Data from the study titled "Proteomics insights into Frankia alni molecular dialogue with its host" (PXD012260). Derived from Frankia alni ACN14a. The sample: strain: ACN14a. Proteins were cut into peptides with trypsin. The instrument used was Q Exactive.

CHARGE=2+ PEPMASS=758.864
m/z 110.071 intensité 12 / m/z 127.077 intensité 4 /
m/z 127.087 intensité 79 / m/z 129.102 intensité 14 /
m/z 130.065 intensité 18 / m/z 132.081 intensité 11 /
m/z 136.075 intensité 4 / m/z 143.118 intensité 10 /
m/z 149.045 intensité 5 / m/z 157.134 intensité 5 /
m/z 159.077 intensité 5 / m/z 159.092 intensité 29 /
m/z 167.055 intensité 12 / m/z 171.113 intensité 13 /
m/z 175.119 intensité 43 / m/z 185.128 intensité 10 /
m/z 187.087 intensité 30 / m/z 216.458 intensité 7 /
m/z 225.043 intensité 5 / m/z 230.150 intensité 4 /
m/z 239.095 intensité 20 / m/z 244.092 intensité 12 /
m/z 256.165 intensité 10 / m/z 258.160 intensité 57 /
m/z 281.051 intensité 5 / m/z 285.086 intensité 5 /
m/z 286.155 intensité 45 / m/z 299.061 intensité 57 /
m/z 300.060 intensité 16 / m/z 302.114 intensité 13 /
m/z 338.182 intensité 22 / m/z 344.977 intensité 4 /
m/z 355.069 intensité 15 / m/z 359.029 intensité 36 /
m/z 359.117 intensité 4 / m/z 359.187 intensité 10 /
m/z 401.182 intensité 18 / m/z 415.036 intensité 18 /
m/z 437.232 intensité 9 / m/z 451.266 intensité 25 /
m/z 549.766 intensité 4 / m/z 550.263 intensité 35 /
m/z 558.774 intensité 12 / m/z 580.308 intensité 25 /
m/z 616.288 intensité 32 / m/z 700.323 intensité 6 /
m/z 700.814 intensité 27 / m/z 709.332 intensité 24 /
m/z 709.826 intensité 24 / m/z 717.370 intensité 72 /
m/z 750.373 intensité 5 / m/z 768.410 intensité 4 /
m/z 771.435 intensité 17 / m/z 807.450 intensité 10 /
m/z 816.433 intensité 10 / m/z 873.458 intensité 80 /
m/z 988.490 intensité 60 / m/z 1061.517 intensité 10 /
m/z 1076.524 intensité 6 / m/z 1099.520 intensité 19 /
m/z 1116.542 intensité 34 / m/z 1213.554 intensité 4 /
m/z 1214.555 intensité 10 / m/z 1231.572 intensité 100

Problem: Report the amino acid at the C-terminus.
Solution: Arginine, R.

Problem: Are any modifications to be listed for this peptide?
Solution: No.

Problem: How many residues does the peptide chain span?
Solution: Residues: 12.

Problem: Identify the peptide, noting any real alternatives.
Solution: VWDQDGVHEIYR
Probability correct: 99%

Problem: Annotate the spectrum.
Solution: 1231.57: y10, 873.46: y7, 717.37: y5, 988.49: y8, 258.16: a2, 286.16: b2, 175.12: y1, 550.26: y9-NH3++, 1116.54: y9, 616.29: y10++, 159.09: Imm-W, 700.81: y11-NH3++, 451.27: y3, 580.31: y4, 709.33: y11++, 338.18: y2, 1099.52: y9-NH3, 401.18: b3, 302.11: internal-WD, 110.07: Imm-H, 558.77: y9++, 244.09: internal-DQ, 816.43: y6, 437.23: y7++, 700.32: y11-H2O++, 359.12: internal-DQD, 136.08: Imm-Y, 549.77: y9-H2O++, 1213.55: y10-H2O

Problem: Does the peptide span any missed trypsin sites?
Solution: Zero missed sites.